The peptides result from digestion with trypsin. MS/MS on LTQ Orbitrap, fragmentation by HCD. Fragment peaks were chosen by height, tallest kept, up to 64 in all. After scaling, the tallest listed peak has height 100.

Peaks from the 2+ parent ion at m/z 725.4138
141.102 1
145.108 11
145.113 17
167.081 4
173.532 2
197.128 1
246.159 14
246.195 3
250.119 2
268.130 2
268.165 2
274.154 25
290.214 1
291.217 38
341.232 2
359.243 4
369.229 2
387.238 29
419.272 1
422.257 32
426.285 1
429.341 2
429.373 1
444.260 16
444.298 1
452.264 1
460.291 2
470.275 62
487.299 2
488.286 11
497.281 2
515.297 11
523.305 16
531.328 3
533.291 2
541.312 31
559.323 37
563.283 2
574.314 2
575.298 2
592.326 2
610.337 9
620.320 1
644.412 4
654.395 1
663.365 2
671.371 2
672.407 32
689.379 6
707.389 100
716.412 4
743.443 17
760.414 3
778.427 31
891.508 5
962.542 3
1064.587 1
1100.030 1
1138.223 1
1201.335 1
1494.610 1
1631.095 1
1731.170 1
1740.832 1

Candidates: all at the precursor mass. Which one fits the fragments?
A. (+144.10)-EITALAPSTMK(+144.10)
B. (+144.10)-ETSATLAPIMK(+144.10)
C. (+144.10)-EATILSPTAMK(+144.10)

A

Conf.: very strong, 99%
Peak identities: whole tag 145.108, a_1 246.159, b_1 274.154, y_1 291.217, a_2 359.243, b_2-18 369.229, b_2 387.238, y_2 422.257, a_3 460.291, b_3-18 470.275, b_3 488.286, y_3 523.305, a_4 531.328, b_4-18 541.312, b_4 559.323, y_4-18 592.326, y_4 610.337, a_5 644.412, b_5-18 654.395, b_5 672.407, y_5-18 689.379, y_5 707.389, precursor-18(2+) 716.412, b_6 743.443, y_6-18 760.414, y_6 778.427, y_7 891.508, y_8 962.542